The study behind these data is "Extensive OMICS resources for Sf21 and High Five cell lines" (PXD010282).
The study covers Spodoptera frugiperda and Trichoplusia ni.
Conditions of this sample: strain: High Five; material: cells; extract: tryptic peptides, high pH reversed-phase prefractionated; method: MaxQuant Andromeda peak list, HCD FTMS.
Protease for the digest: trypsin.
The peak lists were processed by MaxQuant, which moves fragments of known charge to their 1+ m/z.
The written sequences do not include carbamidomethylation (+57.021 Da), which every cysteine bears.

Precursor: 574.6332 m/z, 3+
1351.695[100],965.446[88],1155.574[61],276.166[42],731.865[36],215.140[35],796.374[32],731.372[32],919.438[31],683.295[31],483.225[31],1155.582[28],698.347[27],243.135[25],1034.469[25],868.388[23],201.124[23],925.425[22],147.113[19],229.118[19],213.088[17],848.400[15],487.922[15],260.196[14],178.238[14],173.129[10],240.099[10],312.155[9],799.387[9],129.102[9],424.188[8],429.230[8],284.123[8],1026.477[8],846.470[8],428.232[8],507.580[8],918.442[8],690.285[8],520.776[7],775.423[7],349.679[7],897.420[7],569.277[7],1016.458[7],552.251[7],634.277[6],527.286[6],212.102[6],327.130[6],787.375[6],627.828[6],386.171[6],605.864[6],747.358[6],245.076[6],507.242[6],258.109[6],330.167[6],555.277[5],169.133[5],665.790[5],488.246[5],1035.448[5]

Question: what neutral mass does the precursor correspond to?
1720.878 Da, found by subtracting 1.00728 from the m/z and multiplying the difference by 3.

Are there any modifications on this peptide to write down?
Yes; deamidation on N6.

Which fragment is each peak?
147.113 (y1 +K); 260.196 (y2 +I); 775.423 (y7); 846.470 (y8 +A); 520.776 (y10++ +GH); 1155.574 (y11 +N[Deamidated]); 627.828 (y12++ +V); 1351.695 (y13 +P); 243.135 (b2 +IE); 129.102 (y1-H2O); 569.277 (y11-H2O++); 731.372 (y14-H2O++); 731.865 (y14-NH3++); 215.140 (a2); 312.155 (internal PVN[Deamidated])

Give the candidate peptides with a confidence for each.
IEQPVN[Deamidated]GHANNTSVIK [very strong]

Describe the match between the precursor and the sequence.
Error in ppm: +1.9 (calculated m/z 574.6321).